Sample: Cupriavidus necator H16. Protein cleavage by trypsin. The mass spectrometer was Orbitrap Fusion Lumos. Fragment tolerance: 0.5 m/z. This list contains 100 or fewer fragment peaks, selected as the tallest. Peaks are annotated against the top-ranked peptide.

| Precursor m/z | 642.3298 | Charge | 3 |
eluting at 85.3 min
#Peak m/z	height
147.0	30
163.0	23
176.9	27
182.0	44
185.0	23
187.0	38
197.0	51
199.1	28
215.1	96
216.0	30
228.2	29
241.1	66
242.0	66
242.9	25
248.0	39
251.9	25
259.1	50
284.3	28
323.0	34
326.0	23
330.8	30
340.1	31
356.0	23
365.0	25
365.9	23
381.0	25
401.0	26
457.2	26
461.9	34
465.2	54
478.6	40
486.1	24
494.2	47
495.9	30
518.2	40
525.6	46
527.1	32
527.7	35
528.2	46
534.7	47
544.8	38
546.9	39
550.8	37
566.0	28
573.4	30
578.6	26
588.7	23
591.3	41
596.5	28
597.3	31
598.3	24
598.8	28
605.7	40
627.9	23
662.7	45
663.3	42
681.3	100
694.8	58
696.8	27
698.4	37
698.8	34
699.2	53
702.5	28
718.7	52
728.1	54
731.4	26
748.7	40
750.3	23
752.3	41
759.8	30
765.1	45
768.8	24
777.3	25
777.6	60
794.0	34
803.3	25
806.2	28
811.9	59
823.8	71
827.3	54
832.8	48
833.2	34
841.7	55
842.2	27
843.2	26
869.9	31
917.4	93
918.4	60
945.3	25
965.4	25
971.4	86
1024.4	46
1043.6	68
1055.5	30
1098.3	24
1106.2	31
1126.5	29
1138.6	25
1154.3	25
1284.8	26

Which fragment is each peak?
a2 (215.1); y9 (917.4); y9 M+1 (918.4); y17^2 (777.6); y18^2 (841.7); y10^2 (528.2); y14^2 (662.7); y15^2 (698.4); b11-H2O^2 (495.9); y12^2 (598.8); y7 (731.4)

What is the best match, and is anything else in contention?
* ELEGTAGAAAHDASTAALIR - 0.99

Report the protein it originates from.
Glucose-6-phosphate isomerase (pgi, Q0K135), residues 514 to 533.

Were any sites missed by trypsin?
None present.